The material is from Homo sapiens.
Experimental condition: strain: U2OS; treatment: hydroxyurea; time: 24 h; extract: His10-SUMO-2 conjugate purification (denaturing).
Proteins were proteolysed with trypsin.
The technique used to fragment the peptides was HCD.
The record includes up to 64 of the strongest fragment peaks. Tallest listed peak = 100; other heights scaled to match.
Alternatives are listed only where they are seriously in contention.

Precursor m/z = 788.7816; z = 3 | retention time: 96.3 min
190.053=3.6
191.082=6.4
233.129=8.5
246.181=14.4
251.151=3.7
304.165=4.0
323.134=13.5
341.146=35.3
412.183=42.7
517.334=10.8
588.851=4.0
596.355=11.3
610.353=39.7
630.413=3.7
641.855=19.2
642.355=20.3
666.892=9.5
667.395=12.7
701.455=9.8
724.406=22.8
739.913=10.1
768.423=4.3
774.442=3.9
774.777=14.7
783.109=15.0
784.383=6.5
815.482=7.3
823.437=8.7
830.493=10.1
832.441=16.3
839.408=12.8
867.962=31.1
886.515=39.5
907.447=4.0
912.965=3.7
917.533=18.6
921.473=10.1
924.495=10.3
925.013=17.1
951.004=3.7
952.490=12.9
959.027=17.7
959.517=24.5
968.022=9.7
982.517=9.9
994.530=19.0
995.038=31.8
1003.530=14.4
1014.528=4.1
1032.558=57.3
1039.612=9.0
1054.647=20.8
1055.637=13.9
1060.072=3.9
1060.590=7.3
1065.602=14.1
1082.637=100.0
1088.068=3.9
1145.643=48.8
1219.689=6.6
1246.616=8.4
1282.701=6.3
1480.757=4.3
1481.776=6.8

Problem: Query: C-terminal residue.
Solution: Lysine, written K.

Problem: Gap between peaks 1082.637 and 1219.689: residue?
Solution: The spacing comes out at 137.052. That corresponds to histidine (H), residue mass 137.059.

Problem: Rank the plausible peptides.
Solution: [+43.0058]-FLLERIAPVHIDSEAISALVK
Match confidence: confident

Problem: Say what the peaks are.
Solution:
246.181	y(2)
517.334	y(5)
630.413	y(6)
701.455	y(7)
830.493	y(8)
917.533	y(9)
1032.558	y(10)
1145.643	y(11)
1282.701	y(12)
641.855	y(12)++
739.913	y(14)++
191.082	b(1)
304.165	b(2)
815.482	b(6)
886.515	b(7)
1082.637	b(9)
1219.689	b(10)
610.353	b(10)++
666.892	b(11)++
724.406	b(12)++
832.441	b(14)++
867.962	b(15)++
924.495	b(16)++
968.022	b(17)++
1003.530	b(18)++
1060.072	b(19)++
1065.602	b(9)-NH3
823.437	b(14)-H2O++
959.517	b(17)-NH3++
994.530	b(18)-H2O++
1054.647	a(9)
783.109	precursor-NH3+++
251.151	int. HI
642.355	y(12)++ isotope
667.395	b(11)++ isotope
995.038	b(18)-H2O++ isotope